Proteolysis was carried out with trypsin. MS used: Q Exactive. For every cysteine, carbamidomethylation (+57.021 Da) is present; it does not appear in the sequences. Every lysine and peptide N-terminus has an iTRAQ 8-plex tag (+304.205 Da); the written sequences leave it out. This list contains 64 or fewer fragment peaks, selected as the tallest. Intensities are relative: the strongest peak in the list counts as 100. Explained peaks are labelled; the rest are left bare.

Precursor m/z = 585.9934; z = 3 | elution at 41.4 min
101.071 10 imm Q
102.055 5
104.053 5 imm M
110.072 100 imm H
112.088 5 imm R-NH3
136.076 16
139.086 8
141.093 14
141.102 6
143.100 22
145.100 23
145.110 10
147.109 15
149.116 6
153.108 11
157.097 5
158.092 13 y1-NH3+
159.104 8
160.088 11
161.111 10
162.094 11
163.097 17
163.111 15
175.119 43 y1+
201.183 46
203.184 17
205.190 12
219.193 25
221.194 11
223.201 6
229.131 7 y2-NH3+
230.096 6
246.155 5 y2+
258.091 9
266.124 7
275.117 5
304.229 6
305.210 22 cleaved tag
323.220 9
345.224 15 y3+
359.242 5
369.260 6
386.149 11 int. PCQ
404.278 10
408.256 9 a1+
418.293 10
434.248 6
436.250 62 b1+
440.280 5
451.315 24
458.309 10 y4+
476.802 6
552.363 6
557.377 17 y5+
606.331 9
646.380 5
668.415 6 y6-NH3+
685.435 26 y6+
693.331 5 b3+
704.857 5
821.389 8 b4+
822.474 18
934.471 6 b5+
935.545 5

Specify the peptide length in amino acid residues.
The peptide has 12 residues.

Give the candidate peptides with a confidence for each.
MPCQLHQVIVAR
Confidence: 99%
Runners-up: none found

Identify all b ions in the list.
b1, b3, b4 and b5.

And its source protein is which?
Calpain-2 catalytic subunit (CAPN2, P17655), residues 638 to 649.

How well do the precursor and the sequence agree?
The expected m/z is 585.9936, making the error -0.4 ppm.